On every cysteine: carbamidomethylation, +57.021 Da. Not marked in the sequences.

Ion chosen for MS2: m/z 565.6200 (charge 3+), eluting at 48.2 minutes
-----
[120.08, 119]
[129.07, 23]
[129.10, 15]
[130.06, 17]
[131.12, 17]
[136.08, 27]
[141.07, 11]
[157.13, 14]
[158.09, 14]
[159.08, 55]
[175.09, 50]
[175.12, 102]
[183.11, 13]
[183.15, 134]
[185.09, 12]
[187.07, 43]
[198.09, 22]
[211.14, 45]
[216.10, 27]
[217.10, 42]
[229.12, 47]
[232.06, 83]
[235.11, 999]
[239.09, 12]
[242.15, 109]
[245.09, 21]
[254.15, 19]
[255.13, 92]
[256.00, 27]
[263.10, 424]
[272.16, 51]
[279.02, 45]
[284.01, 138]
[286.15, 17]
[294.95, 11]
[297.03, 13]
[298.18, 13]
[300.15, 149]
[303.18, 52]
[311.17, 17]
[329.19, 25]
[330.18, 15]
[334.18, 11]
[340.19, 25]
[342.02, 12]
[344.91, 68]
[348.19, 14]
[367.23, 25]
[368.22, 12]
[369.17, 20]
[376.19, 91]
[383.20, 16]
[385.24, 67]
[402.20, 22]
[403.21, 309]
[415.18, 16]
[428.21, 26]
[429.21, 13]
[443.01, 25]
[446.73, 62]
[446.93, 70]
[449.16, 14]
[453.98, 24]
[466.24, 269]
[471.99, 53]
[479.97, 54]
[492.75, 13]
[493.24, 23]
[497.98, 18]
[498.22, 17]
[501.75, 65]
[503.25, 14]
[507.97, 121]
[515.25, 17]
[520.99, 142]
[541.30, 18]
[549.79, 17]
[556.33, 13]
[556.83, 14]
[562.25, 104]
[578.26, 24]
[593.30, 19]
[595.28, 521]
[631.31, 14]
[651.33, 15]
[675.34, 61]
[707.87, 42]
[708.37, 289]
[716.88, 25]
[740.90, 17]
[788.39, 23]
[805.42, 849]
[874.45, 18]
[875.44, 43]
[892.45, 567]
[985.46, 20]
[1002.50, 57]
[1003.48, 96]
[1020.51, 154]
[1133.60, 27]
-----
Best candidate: DFLN[+0.9840]ALQSPIEYQR, 0.99
Molecular formula: C76H115N19O25
Precursor mass error: +4.1 ppm
Intensity explained: 77%
Cleavages seen: 11 of 13
Residues whose order the peaks leave open: D1-F2, N4-A5
Annotation: 175.12: y1 | 303.18: y2 | 466.24: y3 | 595.28: y4 | 708.37: y5 | 805.42: y6 | 403.21: y6^2 | 892.45: y7 | 446.73: y7^2 | 1020.51: y8 | 1133.60: y9 | 716.88: y12^2 | 263.10: b2 | 376.19: b3 | 562.25: b5 | 675.34: b6 | 158.09: y1-NH3 | 286.15: y2-NH3 | 578.26: y4-NH3 | 788.39: y6-NH3 | 874.45: y7-H2O | 1002.50: y8-H2O | 1003.48: y8-NH3 | 501.75: y8-H2O^2 | 651.33: y11-H2O^2 | 707.87: y12-H2O^2 | 245.09: b2-H2O | 235.11: a2 | 348.19: a3 | 159.08: N[+0.9840]A-CO internal | 183.15: PI-CO internal | 185.09: SP internal | 187.07: N[+0.9840]A internal | 198.09: QS-H2O internal | 211.14: PI internal | 216.10: QS internal | 229.12: LN[+0.9840] internal | 242.15: LQ internal | 298.18: SPI internal | 300.15: LN[+0.9840]A internal | 340.19: PIE internal | 428.21: N[+0.9840]ALQ internal | 631.31: PIEYQ internal | 120.08: Imm-F | 136.08: Imm-Y

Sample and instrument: The analysed material came from Homo sapiens. Digestion was done with trypsin. Acquired with HCD fragmentation.